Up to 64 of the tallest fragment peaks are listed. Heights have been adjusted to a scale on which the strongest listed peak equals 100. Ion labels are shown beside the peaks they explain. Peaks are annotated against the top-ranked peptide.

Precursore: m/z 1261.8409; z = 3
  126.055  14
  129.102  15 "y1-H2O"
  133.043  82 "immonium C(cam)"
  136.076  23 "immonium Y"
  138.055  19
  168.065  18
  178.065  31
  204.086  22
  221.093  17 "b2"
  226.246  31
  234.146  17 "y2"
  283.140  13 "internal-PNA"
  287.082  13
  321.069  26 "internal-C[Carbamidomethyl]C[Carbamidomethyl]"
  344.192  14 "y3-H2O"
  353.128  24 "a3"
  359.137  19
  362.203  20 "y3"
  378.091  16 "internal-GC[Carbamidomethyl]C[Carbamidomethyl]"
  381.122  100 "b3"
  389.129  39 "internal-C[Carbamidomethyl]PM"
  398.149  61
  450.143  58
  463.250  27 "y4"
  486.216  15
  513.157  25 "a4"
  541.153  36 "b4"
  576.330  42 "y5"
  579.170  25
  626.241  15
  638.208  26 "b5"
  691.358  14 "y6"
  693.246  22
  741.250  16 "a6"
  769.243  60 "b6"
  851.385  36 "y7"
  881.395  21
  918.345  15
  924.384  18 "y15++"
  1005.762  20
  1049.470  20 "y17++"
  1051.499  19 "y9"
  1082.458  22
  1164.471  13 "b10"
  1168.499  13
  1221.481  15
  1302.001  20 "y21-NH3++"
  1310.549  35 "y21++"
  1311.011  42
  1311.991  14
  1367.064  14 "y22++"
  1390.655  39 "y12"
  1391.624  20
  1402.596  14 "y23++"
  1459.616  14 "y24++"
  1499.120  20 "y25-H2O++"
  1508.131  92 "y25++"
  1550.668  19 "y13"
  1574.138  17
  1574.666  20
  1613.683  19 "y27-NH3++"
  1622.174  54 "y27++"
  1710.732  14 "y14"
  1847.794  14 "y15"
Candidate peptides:
* YGC[Carbamidomethyl]C[Carbamidomethyl]PMPNAIC[Carbamidomethyl]C[Carbamidomethyl]SDHLHC[Carbamidomethyl]C[Carbamidomethyl]PQNTVC[Carbamidomethyl]DLTQSK [99%]
Modified residues: carbamidomethylation on C3, carbamidomethylation on C4, carbamidomethylation on C11, carbamidomethylation on C12, carbamidomethylation on C18, carbamidomethylation on C19 and carbamidomethylation on C25 | Molecular formula: C150H235N47O52S8 | Calculated mass: 3782.4955 Da | Bonds covered: 21 of 30 | Residues whose order the peaks leave open: Y1-G2, C11-D14, H15-L16, P20-N22, T23-V24, S30-K31

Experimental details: The digestion used trypsin. Mass spectrometer: Orbitrap Exploris 480.